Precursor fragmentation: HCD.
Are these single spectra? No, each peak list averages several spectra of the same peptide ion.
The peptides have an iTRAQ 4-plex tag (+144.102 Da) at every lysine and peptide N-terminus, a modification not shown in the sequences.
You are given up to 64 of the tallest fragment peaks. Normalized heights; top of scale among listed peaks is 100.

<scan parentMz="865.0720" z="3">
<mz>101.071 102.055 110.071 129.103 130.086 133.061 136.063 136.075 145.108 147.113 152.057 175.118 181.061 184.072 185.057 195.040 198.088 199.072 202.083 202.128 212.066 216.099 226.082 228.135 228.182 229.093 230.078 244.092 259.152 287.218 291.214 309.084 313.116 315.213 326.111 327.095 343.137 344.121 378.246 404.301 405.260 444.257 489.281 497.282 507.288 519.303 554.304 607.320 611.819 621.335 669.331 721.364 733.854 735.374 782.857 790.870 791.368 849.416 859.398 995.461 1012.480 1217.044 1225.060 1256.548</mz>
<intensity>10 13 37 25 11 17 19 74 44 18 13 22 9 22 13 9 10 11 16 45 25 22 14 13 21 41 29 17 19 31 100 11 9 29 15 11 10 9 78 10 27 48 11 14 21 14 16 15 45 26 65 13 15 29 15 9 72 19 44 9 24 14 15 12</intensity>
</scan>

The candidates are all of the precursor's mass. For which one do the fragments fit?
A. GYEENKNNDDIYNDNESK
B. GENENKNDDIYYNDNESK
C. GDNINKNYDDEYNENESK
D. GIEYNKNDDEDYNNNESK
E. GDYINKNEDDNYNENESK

Result: D, GIEYNKNDDEDYNNNESK.

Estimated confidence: secure
Assigned peaks: 291.214 is y1 +K | 378.246 is y2 +S | 507.288 is y3 +E | 621.335 is y4 +N | 735.374 is y5 +N | 849.416 is y6 +N | 1012.480 is y7 +Y | 1256.548 is y9 +ED | 202.128 is b1 +G | 315.213 is b2 +I | 444.257 is b3 +E | 607.320 is b4 +Y | 721.364 is b5 +N | 497.282 is b6(2+) +K | 554.304 is b7(2+) +N | 611.819 is b8(2+) +D | 669.331 is b9(2+) +D | 733.854 is b10(2+) +E | 791.368 is b11(2+) +D | 489.281 is y3-H2O | 995.461 is y7-NH3 | 782.857 is b11-NH3(2+) | 287.218 is a2 | 859.398 is parent-NH3(3+) | 202.083 is internal ND-CO | 216.099 is internal NE-CO | 226.082 is internal NE-H2O | 229.093 is internal NN | 230.078 is internal ND | 244.092 is internal NE | 343.137 is internal NNN | 102.055 is immonium E | 136.075 is immonium Y | 145.108 is tag ion